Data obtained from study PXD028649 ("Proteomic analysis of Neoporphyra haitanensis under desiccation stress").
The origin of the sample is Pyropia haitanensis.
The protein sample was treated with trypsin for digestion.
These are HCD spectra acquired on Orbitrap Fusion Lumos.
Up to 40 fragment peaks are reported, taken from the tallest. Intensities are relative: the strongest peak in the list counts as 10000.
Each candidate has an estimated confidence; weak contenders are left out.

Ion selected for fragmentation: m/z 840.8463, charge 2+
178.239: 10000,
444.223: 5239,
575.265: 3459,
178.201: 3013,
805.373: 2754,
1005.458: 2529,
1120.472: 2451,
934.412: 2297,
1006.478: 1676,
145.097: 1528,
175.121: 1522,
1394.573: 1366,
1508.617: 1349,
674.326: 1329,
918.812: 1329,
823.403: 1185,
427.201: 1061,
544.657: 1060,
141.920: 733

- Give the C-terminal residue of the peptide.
  The residue is arginine (R).

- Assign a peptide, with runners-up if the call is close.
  {"TADDGTDAEMVMPGDR": "99%"}

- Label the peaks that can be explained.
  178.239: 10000 [n/a],
444.223: 5239 [y4],
575.265: 3459 [y5],
178.201: 3013 [n/a],
805.373: 2754 [y7],
1005.458: 2529 [y9],
1120.472: 2451 [y10],
934.412: 2297 [y8],
1006.478: 1676 [n/a],
145.097: 1528 [a2],
175.121: 1522 [y1],
1394.573: 1366 [n/a],
1508.617: 1349 [y14],
674.326: 1329 [y6],
918.812: 1329 [n/a],
823.403: 1185 [n/a],
427.201: 1061 [y4-NH3],
544.657: 1060 [n/a],
141.920: 733 [n/a]

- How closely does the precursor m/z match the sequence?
  theoretical_mz=840.8456; error=+0.8 ppm.

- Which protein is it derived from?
  Elongation factor Tu, chloroplastic (tufA, Q1XDK1, Pyropia yezoensis), residues 356 to 371; it is shared, with other genes numbering 1.